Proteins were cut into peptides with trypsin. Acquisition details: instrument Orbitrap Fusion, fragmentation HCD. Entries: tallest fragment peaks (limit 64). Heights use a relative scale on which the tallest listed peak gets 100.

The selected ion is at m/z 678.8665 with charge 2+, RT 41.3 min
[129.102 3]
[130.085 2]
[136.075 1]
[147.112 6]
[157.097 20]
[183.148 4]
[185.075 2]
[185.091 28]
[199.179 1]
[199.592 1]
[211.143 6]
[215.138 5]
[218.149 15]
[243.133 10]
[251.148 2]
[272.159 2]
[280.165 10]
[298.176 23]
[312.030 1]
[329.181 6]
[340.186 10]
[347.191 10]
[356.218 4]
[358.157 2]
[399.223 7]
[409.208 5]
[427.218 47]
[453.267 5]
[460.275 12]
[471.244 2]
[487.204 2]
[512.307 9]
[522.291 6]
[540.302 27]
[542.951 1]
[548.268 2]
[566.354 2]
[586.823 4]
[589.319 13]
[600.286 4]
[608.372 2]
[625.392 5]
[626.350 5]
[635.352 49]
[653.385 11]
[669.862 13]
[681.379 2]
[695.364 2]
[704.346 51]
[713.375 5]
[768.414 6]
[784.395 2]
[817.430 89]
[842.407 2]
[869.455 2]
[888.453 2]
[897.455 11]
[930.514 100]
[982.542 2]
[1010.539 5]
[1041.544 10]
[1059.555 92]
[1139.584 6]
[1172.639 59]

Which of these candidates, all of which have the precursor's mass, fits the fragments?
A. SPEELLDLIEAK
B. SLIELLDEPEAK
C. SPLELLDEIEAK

The answer is SPLELLDEIEAK, option C.

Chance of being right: 99%
Labelled peaks:
m/z 129.102: y1-18
m/z 130.085: y1-17
m/z 147.112: y1
m/z 157.097: a2
m/z 183.148: internal-PL-28
m/z 185.091: b2
m/z 211.143: internal-PL
m/z 215.138: internal-LE-28
m/z 218.149: y2
m/z 243.133: internal-LE
m/z 280.165: b3-18
m/z 298.176: b3
m/z 329.181: y3-18
m/z 340.186: internal-PLE
m/z 347.191: y3
m/z 356.218: internal-LEL
m/z 399.223: a4
m/z 409.208: b4-18
m/z 427.218: b4
m/z 453.267: internal-PLEL
m/z 460.275: y4
m/z 471.244: internal-ELLD
m/z 487.204: internal-DEIE
m/z 512.307: a5
m/z 522.291: b5-18
m/z 540.302: b5
m/z 566.354: internal-PLELL
m/z 586.823: y10^2+
m/z 589.319: y5
m/z 625.392: a6
m/z 626.350: y11-18^2+
m/z 635.352: y11^2+
m/z 653.385: b6
m/z 669.862: prec-18^2+
m/z 681.379: internal-PLELLD
m/z 704.346: y6
m/z 768.414: b7
m/z 817.430: y7
m/z 869.455: a8
m/z 897.455: b8
m/z 930.514: y8
m/z 982.542: a9
m/z 1010.539: b9
m/z 1041.544: y9-18
m/z 1059.555: y9
m/z 1139.584: b10
m/z 1172.639: y10